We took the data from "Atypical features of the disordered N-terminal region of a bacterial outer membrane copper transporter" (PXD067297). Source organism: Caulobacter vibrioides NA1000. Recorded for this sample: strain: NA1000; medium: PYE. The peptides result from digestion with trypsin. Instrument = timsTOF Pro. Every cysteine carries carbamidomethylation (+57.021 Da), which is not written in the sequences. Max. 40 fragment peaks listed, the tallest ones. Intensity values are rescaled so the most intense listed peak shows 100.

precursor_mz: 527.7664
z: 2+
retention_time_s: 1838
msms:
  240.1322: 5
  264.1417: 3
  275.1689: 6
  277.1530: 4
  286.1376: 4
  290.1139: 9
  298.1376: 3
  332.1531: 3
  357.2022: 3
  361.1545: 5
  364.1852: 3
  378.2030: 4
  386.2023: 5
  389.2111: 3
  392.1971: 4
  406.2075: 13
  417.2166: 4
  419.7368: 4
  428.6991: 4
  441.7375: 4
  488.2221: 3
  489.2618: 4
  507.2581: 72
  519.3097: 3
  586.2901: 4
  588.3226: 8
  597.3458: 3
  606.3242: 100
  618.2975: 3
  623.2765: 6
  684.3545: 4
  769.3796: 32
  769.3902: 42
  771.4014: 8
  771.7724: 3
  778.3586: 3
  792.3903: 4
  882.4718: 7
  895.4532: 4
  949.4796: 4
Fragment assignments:
- y3, 275.1689
- LY internal, 277.1530
- b3, 286.1376
- TMG internal, 290.1139
- TMGA internal, 361.1545
- YVT internal, 364.1852
- y4, 406.2075
- y8++, 441.7375
- y5, 507.2581
- y6-H2O, 588.3226
- y6, 606.3242
- y7, 769.3902
- y8, 882.4718
Putative peptide: DGLYVTMGAK
Est. probability: 0.99
Other candidates: none in contention
Modifications: none
Formula: C46H75N11O15S
Precursor error: +1.7 ppm
Matched intensity: 68%
Backbone bonds with an ion: 6 of 9
Protein: 4-deoxy-L-threo-5-hexosulose-uronate ketol-isomerase (kduI, B8H5V5)
Location: 105-114
Protein's organism: Caulobacter vibrioides